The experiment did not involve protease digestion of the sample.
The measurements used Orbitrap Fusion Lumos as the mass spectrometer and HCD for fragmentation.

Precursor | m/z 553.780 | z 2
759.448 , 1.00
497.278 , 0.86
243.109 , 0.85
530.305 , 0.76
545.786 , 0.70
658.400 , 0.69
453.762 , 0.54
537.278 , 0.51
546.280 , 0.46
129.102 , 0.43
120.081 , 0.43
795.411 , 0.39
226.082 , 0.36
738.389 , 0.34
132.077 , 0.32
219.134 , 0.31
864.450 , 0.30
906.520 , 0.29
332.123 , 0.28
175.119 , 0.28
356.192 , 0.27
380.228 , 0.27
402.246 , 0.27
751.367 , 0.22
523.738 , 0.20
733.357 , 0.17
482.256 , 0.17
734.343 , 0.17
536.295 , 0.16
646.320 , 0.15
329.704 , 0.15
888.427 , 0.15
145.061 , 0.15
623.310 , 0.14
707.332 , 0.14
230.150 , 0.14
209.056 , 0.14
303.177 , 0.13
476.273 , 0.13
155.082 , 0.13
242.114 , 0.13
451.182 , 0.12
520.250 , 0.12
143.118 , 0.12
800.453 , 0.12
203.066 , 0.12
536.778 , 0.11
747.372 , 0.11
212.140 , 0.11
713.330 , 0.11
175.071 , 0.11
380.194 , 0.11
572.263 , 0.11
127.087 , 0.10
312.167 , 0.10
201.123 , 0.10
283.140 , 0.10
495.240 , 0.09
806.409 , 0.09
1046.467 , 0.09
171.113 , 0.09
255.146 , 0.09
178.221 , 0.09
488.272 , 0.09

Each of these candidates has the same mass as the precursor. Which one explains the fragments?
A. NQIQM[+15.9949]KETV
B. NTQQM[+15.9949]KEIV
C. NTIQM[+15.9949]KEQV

A (NQIQM[+15.9949]KETV). Matched b and y ion counts: 10 for A, 1 for B and 1 for C.

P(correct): 99%
Peaks accounted for:
ion	m/z
y2-H2O	201.123
y2	219.134
b2-NH3	226.082
b2	243.109
b3	356.192
b6 2+	380.194
y4	476.273
b8 2+	495.240
y5	623.310
y6-H2O	733.357
y6-NH3	734.343
y6	751.367
y7-CH4SO	800.453
y7	864.450
b7	888.427